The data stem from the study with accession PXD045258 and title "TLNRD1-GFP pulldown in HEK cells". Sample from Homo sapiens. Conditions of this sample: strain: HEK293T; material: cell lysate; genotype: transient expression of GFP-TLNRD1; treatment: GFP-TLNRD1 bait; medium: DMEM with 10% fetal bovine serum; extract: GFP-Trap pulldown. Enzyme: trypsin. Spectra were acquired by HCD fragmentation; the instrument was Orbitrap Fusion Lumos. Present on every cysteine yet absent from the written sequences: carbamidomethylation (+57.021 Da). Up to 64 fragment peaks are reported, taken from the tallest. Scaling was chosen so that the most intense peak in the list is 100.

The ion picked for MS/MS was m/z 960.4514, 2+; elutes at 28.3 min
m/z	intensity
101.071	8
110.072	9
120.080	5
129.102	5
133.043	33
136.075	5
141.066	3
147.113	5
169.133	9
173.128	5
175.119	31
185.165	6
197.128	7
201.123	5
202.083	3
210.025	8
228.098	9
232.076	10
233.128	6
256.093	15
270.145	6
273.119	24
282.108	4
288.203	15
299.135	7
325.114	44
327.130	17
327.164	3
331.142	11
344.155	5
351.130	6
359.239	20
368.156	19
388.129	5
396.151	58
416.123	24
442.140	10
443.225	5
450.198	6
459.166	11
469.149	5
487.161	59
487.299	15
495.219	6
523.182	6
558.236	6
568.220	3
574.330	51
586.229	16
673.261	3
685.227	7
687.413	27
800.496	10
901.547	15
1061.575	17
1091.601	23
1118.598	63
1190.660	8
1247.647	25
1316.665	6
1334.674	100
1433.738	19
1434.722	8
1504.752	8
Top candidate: no peptide assigned